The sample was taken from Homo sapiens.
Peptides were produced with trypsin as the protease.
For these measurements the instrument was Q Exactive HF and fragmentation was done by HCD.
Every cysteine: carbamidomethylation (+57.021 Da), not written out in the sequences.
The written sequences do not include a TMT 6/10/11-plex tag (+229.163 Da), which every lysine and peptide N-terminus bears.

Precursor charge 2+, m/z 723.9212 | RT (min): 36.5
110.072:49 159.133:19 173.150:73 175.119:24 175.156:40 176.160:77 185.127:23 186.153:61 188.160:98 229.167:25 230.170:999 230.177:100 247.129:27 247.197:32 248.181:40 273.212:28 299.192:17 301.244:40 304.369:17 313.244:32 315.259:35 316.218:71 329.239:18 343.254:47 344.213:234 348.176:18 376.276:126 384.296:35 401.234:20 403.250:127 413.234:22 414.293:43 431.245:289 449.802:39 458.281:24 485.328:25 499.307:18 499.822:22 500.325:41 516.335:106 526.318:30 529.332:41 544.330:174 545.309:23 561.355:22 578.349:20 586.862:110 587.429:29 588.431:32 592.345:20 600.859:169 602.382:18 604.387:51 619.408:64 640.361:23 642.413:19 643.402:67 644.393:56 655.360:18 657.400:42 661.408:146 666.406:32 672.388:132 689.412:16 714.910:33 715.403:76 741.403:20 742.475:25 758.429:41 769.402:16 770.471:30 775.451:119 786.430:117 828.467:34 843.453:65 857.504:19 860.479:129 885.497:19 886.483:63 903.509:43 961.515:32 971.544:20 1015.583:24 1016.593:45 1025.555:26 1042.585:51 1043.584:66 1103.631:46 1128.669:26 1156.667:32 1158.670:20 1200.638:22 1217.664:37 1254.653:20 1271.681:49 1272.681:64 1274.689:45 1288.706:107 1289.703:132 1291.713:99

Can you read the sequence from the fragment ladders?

With m/z 723.9212 and charge 2+, the precursor has a neutral mass of 1445.828 Da.

Reading the y ions from the C-terminus, with water plus a proton (19.018) as the start:
y2 247.129: +228.111 = possibly D + L/I, or E + V, or M + P
y3 604.387: +357.258 = K(+229.16)
y4 661.408: +57.021 = G
y5 775.451: +114.043 = N
y6 903.509: +128.058 = Q
y7 1016.593: +113.084 = L/I
y8 1103.631: +87.038 = S
How far from the last y ion to MH+? 343.20 = N with the terminal +229.16

The b ions, taken from the N-terminus, build up from a proton (1.007):
b1 344.213: +343.206 = N with the terminal +229.16
b2 431.245: +87.032 = S
b3 544.330: +113.085 = L/I
b4 672.388: +128.058 = Q
b5 786.430: +114.042 = N
b6 843.453: +57.023 = G
Last b ion to MH+ minus water: 585.37 = a gap, left open

Result: NSLQNGK[228.111 Da], incomplete where a mass is shown. Each L may be isoleucine.

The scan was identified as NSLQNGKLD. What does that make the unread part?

LD accounts for the 228.111 gap (calc. 228.111).
Whole peptide: calculated 1445.824 Da, measured 1445.828.

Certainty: confident, 99%
Ion assignments:
- y2, 247.13
- y3, 604.39
- y4, 661.41
- y5, 775.45
- y6, 903.51
- y7, 1016.59
- y8, 1103.63
- b1, 344.21
- b2, 431.25
- b3, 544.33
- b4, 672.39
- b5, 786.43
- b6, 843.45
- b7^2+, 600.86
- b8^2+, 657.40
- y4-H2O, 643.40
- y5-NH3, 758.43
- y6-H2O, 885.50
- y6-NH3, 886.48
- b2-H2O, 413.23
- b3-H2O, 526.32
- b4-NH3, 655.36
- b5-NH3, 769.40
- b7-NH3^2+, 592.35
- a1, 316.22
- a2, 403.25
- a3, 516.34
- a4, 644.39
- precursor-H2O^2+, 714.91
- precursor-NH3^2+, 715.40
- int NGK, 529.33
- int NGKL, 642.41
- cleaved tag, 230.17